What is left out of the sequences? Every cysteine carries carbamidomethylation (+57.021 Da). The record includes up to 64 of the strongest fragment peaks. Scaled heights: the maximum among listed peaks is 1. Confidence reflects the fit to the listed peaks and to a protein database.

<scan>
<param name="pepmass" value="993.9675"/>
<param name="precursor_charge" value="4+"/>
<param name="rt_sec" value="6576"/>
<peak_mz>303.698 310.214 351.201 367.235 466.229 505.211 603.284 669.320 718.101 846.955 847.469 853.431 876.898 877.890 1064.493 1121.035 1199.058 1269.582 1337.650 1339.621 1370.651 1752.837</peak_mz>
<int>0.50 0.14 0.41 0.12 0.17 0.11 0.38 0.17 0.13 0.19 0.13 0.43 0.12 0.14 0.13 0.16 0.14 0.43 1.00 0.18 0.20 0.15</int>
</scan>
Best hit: ATGM[Oxidation]QDEDFEKPIVGVISTWAENTPCNIHLHDFGK
Conf.: low, 60%
Observed mass: 3971.841 Da
Fragment matches:
m/z 351.201: y3
m/z 466.229: y4
m/z 603.284: y5
m/z 853.431: y7
m/z 1337.650: y11
m/z 669.320: y11 2+
m/z 1752.837: y15
m/z 876.898: y15 2+
m/z 505.211: b5
m/z 310.214: internal PIV
m/z 367.235: internal PIVG

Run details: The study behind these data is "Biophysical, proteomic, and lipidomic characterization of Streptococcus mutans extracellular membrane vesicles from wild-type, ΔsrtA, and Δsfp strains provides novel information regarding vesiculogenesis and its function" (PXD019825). The sample material stems from Streptococcus mutans serotype C. Conditions of this sample: material: cytoplasmic membrane; medium: Terleckyj defined medium; genotype: sfp deletion. enzyme=trypsin. Mass spectrometer: Q Exactive HF.